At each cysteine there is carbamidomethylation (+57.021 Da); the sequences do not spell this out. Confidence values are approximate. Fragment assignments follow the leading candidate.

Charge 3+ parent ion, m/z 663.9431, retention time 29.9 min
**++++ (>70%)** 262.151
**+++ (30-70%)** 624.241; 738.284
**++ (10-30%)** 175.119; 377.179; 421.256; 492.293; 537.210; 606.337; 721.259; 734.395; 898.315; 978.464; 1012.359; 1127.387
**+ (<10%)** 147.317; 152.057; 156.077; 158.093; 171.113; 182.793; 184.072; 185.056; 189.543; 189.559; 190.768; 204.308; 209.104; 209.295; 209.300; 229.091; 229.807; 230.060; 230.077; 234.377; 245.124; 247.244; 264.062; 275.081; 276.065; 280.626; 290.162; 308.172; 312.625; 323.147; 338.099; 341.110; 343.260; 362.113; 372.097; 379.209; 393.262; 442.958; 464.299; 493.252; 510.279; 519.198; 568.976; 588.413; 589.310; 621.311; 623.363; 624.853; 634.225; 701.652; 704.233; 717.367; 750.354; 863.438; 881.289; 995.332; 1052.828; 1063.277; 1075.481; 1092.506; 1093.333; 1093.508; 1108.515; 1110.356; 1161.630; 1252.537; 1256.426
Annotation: y2 262.151 | y5 624.241 | y6 738.284 | y4 537.210 | y3 377.179 | b4 421.256 | b7 734.395 | y7 898.315 | y1 175.119 | b6 606.337 | b5 492.293 | y6-NH3 721.259 | y9 1127.387 | internal-HA 209.104 | b8 863.438 | y7-NH3 881.289 | a4 393.262 | b10 iso1 1093.508 | a5 464.299 | y8-H2O 995.332 | internal-CN 275.081 | b10 1092.506 | y1-NH3 158.093 | internal-GIH 308.172 | b2 171.113 | internal-ND 230.077 | y10 1256.426 | b7-NH3 717.367 | internal-GIHA 379.209 | y9-NH3 1110.356 | b6-NH3 589.310 | y2-NH3 245.124 | b10-NH3 1075.481 | internal-CNS 362.113 | internal-HAN 323.147 | y4-H2O 519.198 | b11 1252.537 | internal-DC 276.065 | y5²⁺ 312.625
Top hit: IGIHANQENDCNSCDSR (0.85); IGIHANQEDNCNSCDSR (0.10)
Modified residues: only the fixed ones
Chemical formula: C75H120N28O32S2
Theoretical neutral mass: 1988.8065 Da
Precursor error: +0.5 ppm
Intensity explained: 80%
Backbone bonds with an ion: 13 of 16
Residues whose order the peaks leave open: I1-G2, I3-H4, N9-D10

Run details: Peptides were produced with trypsin as the protease. Mass spectrometer used: Q Exactive.